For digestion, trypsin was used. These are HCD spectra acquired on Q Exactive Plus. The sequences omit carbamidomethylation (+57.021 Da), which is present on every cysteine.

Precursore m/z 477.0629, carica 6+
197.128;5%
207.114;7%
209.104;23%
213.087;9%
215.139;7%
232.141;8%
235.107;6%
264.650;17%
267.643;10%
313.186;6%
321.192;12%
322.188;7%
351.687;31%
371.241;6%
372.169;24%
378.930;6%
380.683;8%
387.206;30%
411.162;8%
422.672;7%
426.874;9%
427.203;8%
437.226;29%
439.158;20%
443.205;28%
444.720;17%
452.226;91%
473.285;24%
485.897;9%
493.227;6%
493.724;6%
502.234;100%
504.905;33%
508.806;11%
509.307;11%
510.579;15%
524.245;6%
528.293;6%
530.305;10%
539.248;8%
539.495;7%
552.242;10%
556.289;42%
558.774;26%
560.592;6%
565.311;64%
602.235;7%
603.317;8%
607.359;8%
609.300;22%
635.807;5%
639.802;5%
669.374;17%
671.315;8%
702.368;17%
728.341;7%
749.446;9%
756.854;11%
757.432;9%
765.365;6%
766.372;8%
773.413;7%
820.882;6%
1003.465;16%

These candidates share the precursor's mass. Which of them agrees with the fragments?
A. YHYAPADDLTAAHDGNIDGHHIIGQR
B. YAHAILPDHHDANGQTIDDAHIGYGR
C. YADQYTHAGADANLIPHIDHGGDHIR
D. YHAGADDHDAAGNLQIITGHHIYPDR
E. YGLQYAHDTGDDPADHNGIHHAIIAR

B fits best.

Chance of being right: 99%
Peaks accounted for: internal TI-18 197.128; a2 207.114; internal AH 209.104; internal PD 213.087; internal TI 215.139; y2 232.141; b2 235.107; internal HAI 322.188; y6^2 351.687; b3 372.169; y7^2 387.206; internal DDAH 439.158; b4 443.205; y8^2 444.720; y4 452.226; b13^3 485.897; y9-18^2 493.227; y9-17^2 493.724; y9^2 502.234; b14^3 504.905; a5 528.293; b5 556.289; y10^2 558.774; y5 565.311; internal PDHHD 602.235; y11^2 609.300; b11^2 635.807; b6 669.374; b12^2 671.315; y6 702.368; b13^2 728.341; b14^2 756.854; y7 773.413; b15^2 820.882; y9 1003.465